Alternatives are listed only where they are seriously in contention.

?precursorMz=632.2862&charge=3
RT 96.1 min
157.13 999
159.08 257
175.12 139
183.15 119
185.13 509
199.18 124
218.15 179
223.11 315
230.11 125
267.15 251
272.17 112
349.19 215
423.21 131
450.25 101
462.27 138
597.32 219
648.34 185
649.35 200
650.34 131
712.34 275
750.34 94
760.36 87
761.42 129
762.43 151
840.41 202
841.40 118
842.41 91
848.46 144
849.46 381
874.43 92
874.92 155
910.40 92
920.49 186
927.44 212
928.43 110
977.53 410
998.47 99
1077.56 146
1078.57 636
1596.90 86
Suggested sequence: FFQPTEM[Oxidation]ASQDFFQR (confidence 0.99)
Modified residues: oxidation on M7
Share of listed intensity explained: 21%
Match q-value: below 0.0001
Protein: AP-2 complex subunit alpha-2 (Ap2a2, P17427)
Position in protein: 825-839
Peaks accounted for: {"175.12": "y1", "267.15": "a2", "423.21": "b3", "450.25": "y3", "597.32": "y4", "712.34": "y5", "840.41": "y6", "910.40": "y7-NH3", "927.44": "y7", "998.47": "y8"}

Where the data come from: Organism(s): Mus musculus. Proteins were cut into peptides with trypsin. Instrument = Orbitrap Exploris 480; fragmentation = HCD.